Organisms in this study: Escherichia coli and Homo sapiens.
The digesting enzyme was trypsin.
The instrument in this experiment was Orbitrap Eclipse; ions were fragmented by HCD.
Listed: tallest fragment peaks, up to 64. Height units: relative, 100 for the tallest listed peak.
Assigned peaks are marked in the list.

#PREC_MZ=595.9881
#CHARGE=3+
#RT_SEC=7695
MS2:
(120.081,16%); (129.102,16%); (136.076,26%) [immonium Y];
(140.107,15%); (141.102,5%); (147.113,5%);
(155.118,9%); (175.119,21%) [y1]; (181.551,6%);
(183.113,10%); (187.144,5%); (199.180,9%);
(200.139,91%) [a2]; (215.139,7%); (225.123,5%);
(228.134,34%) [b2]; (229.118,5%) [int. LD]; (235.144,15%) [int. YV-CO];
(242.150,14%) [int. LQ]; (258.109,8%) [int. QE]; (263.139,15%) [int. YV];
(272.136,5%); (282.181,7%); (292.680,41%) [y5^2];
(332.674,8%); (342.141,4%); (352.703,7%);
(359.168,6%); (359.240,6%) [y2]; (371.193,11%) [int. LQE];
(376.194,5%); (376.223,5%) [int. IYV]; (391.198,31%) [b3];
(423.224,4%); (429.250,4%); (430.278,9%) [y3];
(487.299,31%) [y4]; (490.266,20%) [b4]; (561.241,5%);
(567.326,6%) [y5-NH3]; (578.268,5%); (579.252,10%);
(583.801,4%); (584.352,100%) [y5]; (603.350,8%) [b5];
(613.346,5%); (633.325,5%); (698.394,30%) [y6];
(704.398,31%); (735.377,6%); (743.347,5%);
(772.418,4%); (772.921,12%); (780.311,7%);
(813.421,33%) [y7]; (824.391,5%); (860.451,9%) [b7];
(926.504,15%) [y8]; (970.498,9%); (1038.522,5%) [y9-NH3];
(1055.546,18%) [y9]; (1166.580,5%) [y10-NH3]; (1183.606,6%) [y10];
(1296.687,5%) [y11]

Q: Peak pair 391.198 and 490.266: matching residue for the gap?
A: They sit 99.068 apart, and that matches valine (V) (residue mass 99.068).

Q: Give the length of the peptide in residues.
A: It contains 15 residues.

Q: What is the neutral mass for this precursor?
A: Subtract 1.00728 from the m/z and multiply the result by 3: 1784.942 Da.

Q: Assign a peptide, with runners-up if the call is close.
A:
- NIYVLQELDNPGAK[Propionyl]R (confidence 0.90)

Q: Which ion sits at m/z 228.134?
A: Ion: b2. m/z: 228.134. Corresponds to the first 2 residues (NI), charge 1+.

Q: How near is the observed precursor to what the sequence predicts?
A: By calculation the m/z is 595.9880, which means an error of +0.2 ppm.

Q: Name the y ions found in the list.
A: y1, y2, y3, y4, y5, y6, y7, y8, y9, y10 and y11.

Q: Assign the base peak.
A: It is y5 at m/z 584.352: the last 5 residues (PGAKR), charge 1+.